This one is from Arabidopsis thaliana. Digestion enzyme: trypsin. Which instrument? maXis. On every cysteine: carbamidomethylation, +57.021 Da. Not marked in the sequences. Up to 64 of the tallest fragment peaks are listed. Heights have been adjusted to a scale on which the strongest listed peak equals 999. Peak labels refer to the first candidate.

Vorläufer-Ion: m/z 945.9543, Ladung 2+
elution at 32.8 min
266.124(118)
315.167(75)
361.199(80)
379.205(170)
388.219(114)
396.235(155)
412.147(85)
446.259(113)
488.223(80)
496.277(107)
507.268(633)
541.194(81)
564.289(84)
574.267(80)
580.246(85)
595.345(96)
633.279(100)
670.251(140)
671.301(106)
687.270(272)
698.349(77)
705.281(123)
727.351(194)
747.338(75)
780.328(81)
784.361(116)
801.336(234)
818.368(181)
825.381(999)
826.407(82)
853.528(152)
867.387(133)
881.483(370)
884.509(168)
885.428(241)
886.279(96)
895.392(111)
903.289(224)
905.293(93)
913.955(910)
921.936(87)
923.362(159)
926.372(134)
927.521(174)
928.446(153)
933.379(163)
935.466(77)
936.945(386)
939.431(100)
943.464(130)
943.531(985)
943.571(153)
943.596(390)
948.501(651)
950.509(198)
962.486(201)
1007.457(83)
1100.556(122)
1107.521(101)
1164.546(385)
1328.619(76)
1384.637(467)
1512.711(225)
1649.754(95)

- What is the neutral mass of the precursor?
  Mass (neutral) 1889.894 Da, computed as (m/z − 1.00728) × 2.

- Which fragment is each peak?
  633.279 [y5] | 780.328 [y6 +M[Oxidation]] | 1107.521 [y9 +TLL] | 1164.546 [y10 +G] | 1384.637 [y12 +GY] | 1512.711 [y13 +Q] | 1649.754 [y14 +H] | 825.381 [y14^2] | 379.205 [b3 +LQH] | 507.268 [b4 +Q] | 564.289 [b5 +G] | 727.351 [b6 +Y] | 784.361 [b7 +G] | 885.428 [b8 +T] | 1100.556 [y10-CH4SO] | 574.267 [y10-NH3^2] | 361.199 [b3-H2O] | 913.955 [precursor-CH4SO^2] | 936.945 [precursor-H2O^2]

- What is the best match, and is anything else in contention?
  LQHQGYGTLLM[Oxidation]EEAER - high, 99%

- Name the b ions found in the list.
  b3, b4, b5, b6, b7 and b8.

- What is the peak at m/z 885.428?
  The peak at m/z 885.428 is assigned to b8, which represents the first 8 residues (LQHQGYGT), charge 1+.

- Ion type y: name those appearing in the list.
  y5, y6, y9, y10, y12, y13 and y14.